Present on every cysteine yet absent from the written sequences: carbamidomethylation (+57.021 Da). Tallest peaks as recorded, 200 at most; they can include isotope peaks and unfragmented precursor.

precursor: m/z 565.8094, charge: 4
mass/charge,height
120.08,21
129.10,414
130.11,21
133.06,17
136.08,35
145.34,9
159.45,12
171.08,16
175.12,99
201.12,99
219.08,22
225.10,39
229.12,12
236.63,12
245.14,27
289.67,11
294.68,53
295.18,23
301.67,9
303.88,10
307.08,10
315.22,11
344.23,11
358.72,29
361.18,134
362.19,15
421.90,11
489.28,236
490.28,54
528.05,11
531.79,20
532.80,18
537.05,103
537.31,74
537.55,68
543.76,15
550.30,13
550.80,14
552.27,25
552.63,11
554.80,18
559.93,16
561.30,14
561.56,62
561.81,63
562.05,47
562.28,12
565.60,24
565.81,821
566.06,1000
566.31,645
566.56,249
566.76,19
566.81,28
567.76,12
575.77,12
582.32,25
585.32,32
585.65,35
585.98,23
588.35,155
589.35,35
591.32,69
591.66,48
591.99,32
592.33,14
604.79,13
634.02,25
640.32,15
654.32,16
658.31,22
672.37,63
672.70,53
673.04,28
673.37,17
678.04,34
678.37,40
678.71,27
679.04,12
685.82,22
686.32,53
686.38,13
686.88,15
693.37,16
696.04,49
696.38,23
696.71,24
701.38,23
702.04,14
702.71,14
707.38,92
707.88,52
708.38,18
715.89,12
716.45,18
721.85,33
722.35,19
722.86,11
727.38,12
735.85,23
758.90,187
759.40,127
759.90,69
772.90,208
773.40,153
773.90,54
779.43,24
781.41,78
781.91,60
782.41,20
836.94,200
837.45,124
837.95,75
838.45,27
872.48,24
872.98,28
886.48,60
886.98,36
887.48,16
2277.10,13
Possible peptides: {"DLSGRETIARVTGGMKVKADR": "99%"}
Modified residues: none; Monoisotopic mass: 2259.2117 Da; Source protein: 40S ribosomal protein S14 (LOC113500782, A0A7E5WBC0); Residues the ladder does not order: S3-E6, T7-R10, T12-G14, A19-D20
Peak assignments: 175.12 is y1 +R, 361.18 is y3 +AD, 489.28 is y4 +K, 245.14 is y4^2, 588.35 is y5 +V, 294.68 is y5^2, 716.45 is y6 +K, 358.72 is y6^2, 531.79 is y10^2, 678.04 is y19^3, 537.05 is y20^4 +L, 229.12 is b2 +DL, 658.31 is b6, 550.30 is b10^2, 707.38 is b14^2, 772.90 is b15^2 +M, 836.94 is b16^2 +K, 886.48 is b17^2 +V, 591.32 is b17^3, 634.02 is b18^3 +K, 696.04 is b20^3 +AD, 236.63 is y4-NH3^2, 686.38 is y13-NH3^2, 201.12 is a2, 561.30 is prec-H2O^4, 561.56 is prec-NH3^4, 565.81 is prec^4, 295.18 is y5^2+i, 362.19 is y3+i, 490.28 is y4+i, 537.31 is y20^4+i, 537.55 is y20^4+2i, 550.80 is b10^2+i, 561.81 is prec-NH3^4+i, 566.06 is prec^4+i, 566.31 is prec^4+2i, 566.56 is prec^4+3i, 589.35 is y5+i, 591.66 is b17^3+i, 591.99 is b17^3+2i, 592.33 is b17^3+3i, 678.37 is y19^3+i, 678.71 is y19^3+2i, 679.04 is y19^3+3i, 686.88 is y13-NH3^2+i, 696.38 is b20^3+i, 696.71 is b20^3+2i, 707.88 is b14^2+i, 708.38 is b14^2+2i, 773.40 is b15^2+i, 773.90 is b15^2+2i, 837.45 is b16^2+i, 837.95 is b16^2+2i, 838.45 is b16^2+3i, 886.98 is b17^2+i, 887.48 is b17^2+2i

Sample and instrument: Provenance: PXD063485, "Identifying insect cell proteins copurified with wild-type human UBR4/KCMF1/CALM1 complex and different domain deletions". The specimen is from Trichoplusia ni. Experimental condition: strain: High Five cells; material: purified recombinant human UBR4/KCMF1/CALM1 complex with copurified insect proteins; extract: HisTrap affinity and size-exclusion purification. Protease: Asp-N. Fragmentation: HCD; instrument: Orbitrap Exploris 480.